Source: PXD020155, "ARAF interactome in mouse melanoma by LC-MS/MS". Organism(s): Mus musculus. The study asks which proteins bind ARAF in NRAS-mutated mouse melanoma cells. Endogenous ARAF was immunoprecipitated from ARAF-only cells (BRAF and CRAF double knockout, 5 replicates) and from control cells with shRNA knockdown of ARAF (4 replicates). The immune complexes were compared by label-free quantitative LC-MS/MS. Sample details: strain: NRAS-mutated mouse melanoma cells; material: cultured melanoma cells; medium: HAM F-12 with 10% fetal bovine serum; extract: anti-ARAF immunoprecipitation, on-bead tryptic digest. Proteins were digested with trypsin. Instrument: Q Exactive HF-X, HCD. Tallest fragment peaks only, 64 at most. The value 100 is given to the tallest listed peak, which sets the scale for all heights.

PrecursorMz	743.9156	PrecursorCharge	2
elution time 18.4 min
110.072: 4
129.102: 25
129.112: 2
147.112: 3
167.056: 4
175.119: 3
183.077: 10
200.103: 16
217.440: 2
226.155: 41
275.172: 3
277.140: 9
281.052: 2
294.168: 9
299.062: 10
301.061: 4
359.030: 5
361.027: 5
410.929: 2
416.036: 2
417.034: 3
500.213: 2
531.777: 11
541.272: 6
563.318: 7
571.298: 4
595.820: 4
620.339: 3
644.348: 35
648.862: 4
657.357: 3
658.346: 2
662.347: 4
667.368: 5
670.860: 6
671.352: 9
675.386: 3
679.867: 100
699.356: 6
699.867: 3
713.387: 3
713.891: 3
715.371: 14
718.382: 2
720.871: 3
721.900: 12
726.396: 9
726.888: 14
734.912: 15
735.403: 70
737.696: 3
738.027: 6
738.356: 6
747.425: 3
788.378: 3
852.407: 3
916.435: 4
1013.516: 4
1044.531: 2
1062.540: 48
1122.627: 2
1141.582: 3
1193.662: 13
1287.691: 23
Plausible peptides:
* HRAQVIYTRNTK (high, 99%)
Modifications: none; Calculated monoisotopic mass: 1485.8164 Da; Precursor mass error: +0.1 ppm; Matched intensity: 27%; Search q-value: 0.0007; Source protein: Small ribosomal subunit protein eS25 (Rps25, P62852); Residues: 103-114; Measured neutral mass: 1485.817 Da; Order not fixed by the main ion series: Q4-R9
Identified fragments: {"147.112": "y1", "1122.627": "y9", "1193.662": "y10", "675.386": "y11^2", "294.168": "b2", "563.318": "b9^2", "620.339": "b10^2", "670.860": "b11^2", "129.102": "y1-H2O", "277.140": "b2-NH3", "662.347": "b11-NH3^2", "734.912": "precursor-H2O^2", "735.403": "precursor-NH3^2", "110.072": "immonium H", "129.112": "immonium R"}